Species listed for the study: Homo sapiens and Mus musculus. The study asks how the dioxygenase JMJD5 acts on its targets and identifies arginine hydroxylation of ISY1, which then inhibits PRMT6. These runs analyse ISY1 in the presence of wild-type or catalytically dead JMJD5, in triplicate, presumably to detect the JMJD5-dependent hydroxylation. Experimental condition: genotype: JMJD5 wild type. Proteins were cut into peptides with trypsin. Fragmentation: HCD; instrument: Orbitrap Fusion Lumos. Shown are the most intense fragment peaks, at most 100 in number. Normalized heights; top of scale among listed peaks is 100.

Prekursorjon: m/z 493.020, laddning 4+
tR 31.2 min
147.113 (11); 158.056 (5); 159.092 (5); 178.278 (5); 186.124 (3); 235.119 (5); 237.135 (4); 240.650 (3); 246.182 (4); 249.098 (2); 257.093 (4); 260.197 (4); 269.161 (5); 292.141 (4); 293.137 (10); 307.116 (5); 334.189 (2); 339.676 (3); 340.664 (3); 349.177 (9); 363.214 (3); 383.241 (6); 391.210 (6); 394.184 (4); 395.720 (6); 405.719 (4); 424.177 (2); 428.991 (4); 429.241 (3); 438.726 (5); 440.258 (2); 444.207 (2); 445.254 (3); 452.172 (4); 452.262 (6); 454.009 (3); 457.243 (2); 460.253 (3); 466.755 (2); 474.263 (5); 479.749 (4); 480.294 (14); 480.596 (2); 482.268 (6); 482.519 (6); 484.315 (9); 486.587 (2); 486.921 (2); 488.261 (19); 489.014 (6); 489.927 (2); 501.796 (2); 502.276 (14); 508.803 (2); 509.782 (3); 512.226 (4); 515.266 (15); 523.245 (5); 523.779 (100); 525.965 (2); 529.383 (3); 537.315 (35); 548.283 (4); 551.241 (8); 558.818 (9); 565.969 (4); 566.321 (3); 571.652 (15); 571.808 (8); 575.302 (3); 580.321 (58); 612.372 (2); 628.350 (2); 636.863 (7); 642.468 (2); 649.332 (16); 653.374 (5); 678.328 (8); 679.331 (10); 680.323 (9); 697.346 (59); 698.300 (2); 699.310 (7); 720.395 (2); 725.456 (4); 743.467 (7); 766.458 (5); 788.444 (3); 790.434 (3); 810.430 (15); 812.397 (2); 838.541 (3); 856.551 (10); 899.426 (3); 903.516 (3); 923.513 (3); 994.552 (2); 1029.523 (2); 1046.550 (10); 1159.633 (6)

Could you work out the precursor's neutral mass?
1968.051 Da; that is (m/z − 1.00728) times 4.

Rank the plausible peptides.
[+43.0058]-NVHQRPTVALLC[+57.0215]GPHVK - 0.85

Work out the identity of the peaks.
147.113 y1+; 158.056 b1+; 235.119 int PH; 237.135 int VH; 240.650 y4++; 246.182 y2+; 269.161 y5++; 292.141 int GPH; 334.189 int PHV; 339.676 b5++; 340.664 y6-NH3++; 349.177 y6++; 383.241 y3+; 391.210 int GPHV; 394.184 b3+; 405.719 y7++; 428.991 y15++++; 429.241 y15++++ isotope; 438.726 b7++; 452.172 int C[+57.0215]GPH; 479.749 b8-NH3++; 480.294 y4+; 488.261 b8++; 515.266 b9-NH3++; 523.779 b9++; 525.965 y14+++; 537.315 y5+; 571.652 y15+++; 571.808 b10-NH3++; 575.302 b15+++; 580.321 b10++; 628.350 b11-NH3++; 636.863 b11++; 680.323 y6-NH3+; 697.346 y6+; 788.444 y14++; 810.430 y7+; 923.513 y8+; 994.552 y9+; 1029.523 b9-NH3+; 1046.550 b9+; 1159.633 b10+